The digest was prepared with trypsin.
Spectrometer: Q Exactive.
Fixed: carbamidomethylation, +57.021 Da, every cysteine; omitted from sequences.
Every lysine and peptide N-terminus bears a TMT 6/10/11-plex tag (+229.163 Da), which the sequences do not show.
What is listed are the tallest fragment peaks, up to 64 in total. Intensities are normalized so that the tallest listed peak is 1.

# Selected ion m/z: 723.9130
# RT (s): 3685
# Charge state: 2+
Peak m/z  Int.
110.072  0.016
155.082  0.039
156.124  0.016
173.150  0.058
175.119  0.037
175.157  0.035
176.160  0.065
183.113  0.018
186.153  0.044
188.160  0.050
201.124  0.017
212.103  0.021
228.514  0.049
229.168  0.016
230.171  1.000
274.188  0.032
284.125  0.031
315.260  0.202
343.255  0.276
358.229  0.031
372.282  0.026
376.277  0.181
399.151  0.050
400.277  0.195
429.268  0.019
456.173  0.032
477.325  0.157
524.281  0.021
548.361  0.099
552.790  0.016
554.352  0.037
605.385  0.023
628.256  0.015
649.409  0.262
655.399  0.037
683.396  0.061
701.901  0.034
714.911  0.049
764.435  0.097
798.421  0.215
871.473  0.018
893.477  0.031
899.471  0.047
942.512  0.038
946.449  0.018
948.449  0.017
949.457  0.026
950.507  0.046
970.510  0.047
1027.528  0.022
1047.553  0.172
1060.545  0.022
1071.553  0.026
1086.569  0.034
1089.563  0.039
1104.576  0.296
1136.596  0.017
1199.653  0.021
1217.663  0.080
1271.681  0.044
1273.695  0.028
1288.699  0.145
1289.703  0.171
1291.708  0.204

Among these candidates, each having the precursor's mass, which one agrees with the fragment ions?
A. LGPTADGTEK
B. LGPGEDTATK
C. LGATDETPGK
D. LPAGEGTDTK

Select B (LGPGEDTATK). Matched b and y fragment ions: 10 for A, 19 for B, 8 for C and 7 for D.

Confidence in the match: 0.99
Fragment assignments:
  155.082 int(GP)
  212.103 int(GPG)
  230.171 cleaved tag
  284.125 int(PGE)
  315.260 a1
  343.255 b1
  372.282 a2
  376.277 y1
  399.151 int(PGED)
  400.277 b2
  477.325 y2
  524.281 y8++
  548.361 y3
  552.790 y9++
  554.352 b4
  649.409 y4
  655.399 a5
  683.396 b5
  714.911 prec-H2O++
  764.435 y5
  798.421 b6
  871.473 a7
  893.477 y6
  899.471 b7
  942.512 a8
  950.507 y7
  970.510 b8
  1047.553 y8
  1071.553 b9
  1086.569 y9-H2O
  1104.576 y9